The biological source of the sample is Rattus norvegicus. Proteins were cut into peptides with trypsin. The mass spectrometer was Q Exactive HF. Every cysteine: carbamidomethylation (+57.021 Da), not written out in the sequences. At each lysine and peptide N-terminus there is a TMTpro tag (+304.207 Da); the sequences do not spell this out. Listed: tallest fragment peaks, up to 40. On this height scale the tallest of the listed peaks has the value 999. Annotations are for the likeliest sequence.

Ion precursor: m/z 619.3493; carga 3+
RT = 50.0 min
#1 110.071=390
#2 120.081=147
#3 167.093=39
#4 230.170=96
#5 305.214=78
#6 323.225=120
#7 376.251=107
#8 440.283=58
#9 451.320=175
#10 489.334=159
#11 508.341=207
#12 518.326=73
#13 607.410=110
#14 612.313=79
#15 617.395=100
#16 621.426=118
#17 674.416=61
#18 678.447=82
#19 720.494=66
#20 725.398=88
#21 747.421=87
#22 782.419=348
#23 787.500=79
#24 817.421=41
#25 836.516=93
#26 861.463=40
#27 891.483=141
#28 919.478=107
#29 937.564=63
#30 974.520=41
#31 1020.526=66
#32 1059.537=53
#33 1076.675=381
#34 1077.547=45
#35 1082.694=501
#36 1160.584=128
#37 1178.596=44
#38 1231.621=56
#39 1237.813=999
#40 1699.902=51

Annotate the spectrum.
451.320 [y(1) +K] | 508.341 [y(2) +G] | 607.410 [y(3) +V] | 678.447 [y(4) +A] | 836.516 [y(6) +GT] | 937.564 [y(7) +T] | 612.313 [b(2) +FC] | 725.398 [b(3) +L] | 782.419 [b(4) +G] | 919.478 [b(5) +H] | 1020.526 [b(6) +T] | 1077.547 [b(7) +G] | 1178.596 [b(8) +T] | 1059.537 [b(7)-H2O] | 1160.584 [b(8)-H2O] | 1231.621 [b(9)-H2O] | 891.483 [a(5)] | 110.071 [imm(H)] | 120.081 [imm(F)] | 305.214 [whole tag]

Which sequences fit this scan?
FCLGHTGTAVGK, probability 99%